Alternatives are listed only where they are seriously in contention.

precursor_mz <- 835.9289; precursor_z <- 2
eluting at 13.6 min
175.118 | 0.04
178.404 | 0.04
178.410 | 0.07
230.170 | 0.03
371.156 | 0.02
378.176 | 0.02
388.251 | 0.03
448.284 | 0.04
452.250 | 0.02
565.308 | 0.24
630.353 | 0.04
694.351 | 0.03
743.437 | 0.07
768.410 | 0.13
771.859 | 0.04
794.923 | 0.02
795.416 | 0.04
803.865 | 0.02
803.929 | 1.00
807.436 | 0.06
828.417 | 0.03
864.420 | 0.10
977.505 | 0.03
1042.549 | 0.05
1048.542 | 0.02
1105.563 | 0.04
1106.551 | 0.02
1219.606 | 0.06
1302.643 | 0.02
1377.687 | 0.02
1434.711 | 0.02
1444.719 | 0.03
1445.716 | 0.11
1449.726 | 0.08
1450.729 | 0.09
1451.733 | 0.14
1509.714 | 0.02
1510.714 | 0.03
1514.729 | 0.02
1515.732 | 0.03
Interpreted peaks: 175.118 [y1]; 565.308 [y5]; 864.420 [y8]; 977.505 [y9]; 1048.542 [y10]; 1105.563 [y11]; 1219.606 [y12]; 452.250 [b1]; 694.351 [b4]; 807.436 [b5]; 1106.551 [b8]; 378.176 [y3-17]; 630.353 [b4-64]; 743.437 [b5-64]; 1042.549 [b8-64]; 803.929 [prec-64^2]; 371.156 [int. PSDA]
Ranking:
1. (tmtpro)-M(ox)NGALPSDAVGYR: 99%
Chemical formula: C65[13C]7H116N18[15N]2O23S | Cleavages seen: 7 of 12 | Source protein: Sodium-coupled neutral amino acid transporter 5 (SLC38A5, Q8WUX1) | Position in protein: 8-20 | Protein's organism: Homo sapiens | Measured neutral mass: 1669.843 Da

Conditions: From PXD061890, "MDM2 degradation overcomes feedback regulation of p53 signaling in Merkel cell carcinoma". Sample source (organism): Homo sapiens. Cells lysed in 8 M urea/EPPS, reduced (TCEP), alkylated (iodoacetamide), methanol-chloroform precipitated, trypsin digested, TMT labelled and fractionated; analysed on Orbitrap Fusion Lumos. Peptides were generated by digestion with trypsin. Acquired on Orbitrap Fusion Lumos with HCD.